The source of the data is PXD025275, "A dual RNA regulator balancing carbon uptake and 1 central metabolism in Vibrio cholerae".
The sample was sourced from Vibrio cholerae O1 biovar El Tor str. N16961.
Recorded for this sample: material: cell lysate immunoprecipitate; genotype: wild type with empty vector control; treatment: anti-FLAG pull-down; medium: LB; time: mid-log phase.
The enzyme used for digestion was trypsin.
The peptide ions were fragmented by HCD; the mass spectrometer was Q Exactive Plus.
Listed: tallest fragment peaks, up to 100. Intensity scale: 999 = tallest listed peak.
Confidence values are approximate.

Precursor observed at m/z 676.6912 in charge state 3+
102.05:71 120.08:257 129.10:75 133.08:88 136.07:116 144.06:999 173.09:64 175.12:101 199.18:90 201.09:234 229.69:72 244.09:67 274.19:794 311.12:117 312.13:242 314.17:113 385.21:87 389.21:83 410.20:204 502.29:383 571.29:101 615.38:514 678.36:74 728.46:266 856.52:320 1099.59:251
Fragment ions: 175.12 [y(1)], 274.19 [y(2)], 389.21 [y(3)], 502.29 [y(4)], 615.38 [y(5)], 728.46 [y(6)], 856.52 [y(8)], 1099.59 [y(10)], 201.09 [b(2)], 314.17 [b(3)], 385.21 [b(4)], 571.29 [b(5)], 173.09 [a(2)], 244.09 [internal NE], 102.05 [immonium E]
ID: AELAWQMVNEGALLIDVR [99%]
Chemical formula: C90H146N24O27S; Calculated mass: 2027.0510 Da; Explained intensity: 60%; Cleavages seen: 12 of 17; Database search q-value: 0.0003; Protein: Phage shock protein E (VC_A0100, Q9KN65); Organism: Vibrio cholerae; Neutral mass: 2027.052 Da